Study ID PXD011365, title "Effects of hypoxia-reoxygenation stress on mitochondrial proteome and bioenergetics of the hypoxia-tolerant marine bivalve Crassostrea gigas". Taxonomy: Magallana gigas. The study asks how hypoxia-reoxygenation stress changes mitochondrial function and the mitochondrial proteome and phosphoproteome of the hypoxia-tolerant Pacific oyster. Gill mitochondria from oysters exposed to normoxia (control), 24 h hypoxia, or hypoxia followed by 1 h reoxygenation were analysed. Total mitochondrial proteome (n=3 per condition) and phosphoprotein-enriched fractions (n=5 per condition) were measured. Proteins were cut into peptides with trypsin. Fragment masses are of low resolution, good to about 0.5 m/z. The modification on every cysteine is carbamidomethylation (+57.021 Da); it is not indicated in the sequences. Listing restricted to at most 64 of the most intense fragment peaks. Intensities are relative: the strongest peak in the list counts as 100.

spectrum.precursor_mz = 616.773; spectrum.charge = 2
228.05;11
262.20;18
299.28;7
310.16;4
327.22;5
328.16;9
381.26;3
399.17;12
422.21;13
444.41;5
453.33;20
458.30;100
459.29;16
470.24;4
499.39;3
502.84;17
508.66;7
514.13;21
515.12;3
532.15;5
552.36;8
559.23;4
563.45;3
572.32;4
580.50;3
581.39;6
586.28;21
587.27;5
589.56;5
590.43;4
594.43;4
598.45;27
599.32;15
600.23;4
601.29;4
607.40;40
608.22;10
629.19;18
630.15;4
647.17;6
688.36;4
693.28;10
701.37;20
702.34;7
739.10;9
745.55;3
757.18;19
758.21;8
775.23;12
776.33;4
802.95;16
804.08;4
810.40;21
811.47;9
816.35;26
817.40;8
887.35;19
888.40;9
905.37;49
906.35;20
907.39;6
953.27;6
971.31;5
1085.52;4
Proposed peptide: ESEADDQPVSR (0.99)
PTMs: none | Matched intensity: 56% | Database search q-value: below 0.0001 | Precursor neutral mass: 1231.531 Da | Residues whose order the peaks leave open: P8-V9, S10-R11
Ions assigned:
m/z 262.20: y2
m/z 328.16: b3-H2O
m/z 399.17: b4-H2O
m/z 458.30: y4
m/z 459.29: y4 13C
m/z 508.66: y9 2+
m/z 514.13: b5-H2O
m/z 515.12: b5-H2O 13C
m/z 532.15: b5
m/z 552.36: y10 2+
m/z 586.28: y5
m/z 587.27: y5 13C
m/z 607.40: prec-H2O 2+
m/z 629.19: b6-H2O
m/z 630.15: b6-H2O 13C
m/z 647.17: b6
m/z 701.37: y6
m/z 702.34: y6 13C
m/z 757.18: b7-H2O
m/z 775.23: b7
m/z 776.33: b7 13C
m/z 816.35: y7
m/z 817.40: y7 13C
m/z 887.35: y8
m/z 888.40: y8 13C
m/z 953.27: b9-H2O
m/z 971.31: b9
m/z 1085.52: y10-H2O